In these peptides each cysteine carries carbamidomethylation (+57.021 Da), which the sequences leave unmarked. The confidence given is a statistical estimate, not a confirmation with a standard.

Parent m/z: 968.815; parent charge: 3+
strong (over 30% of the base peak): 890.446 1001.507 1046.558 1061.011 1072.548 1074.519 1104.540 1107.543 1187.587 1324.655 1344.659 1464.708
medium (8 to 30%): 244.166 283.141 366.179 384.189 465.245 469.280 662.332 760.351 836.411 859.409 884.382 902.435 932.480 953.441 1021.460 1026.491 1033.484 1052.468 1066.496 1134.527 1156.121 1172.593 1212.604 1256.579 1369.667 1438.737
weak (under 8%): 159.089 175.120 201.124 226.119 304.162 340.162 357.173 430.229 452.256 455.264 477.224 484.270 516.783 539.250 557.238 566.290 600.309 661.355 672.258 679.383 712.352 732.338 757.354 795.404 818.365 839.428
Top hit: PGQTVTLSPEDGGEVLHLSQVCMPQPK
Estimated confidence: very high, 98%
Molecular formula: C124H202N34O42S2
Share of listed intensity explained: 54%
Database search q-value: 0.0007
Source protein: 46 kDa FK506-binding nuclear protein, putative (BN1205_073950, B6KBN3)
Residues: 9-35
Neutral mass: 2903.423 Da
Residues the ladder does not order: P1-Q3, V5-L7, P9-D11, G12-L16, S19-Q20, P24-Q25, P26-K27
Peak assignments:
ion	m/z
internal-TV	201.124
internal-PQ	226.119
y2	244.166
b3	283.141
b4-H2O	366.179
b4	384.189
internal-QTVT	430.229
y4-NH3	452.256
b5-H2O	465.245
y4	469.280
b6-H2O	566.290
y5	600.309
b7-H2O	679.383
y6	760.351
y7	859.409
y16^2	890.446
y19^2	1061.011
y9	1074.519
y20^2	1104.540
b11-H2O	1107.543
y10	1187.587
y11	1324.655

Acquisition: Species listed for the study: Homo sapiens and Toxoplasma gondii RH. Recorded for this sample: strain: RH AP2XII-1 mAID / AP2XI-2 mAID; material: infected human foreskin fibroblast cells; genotype: AP2XII-1 and AP2XI-2 conditional double knockdown (auxin-inducible degron); treatment: indole-3-acetic acid (AP2 depletion); time: 48 h; medium: DMEM with 10% fetal bovine serum. For digestion, trypsin was used. The instrument in this experiment was Q Exactive HF.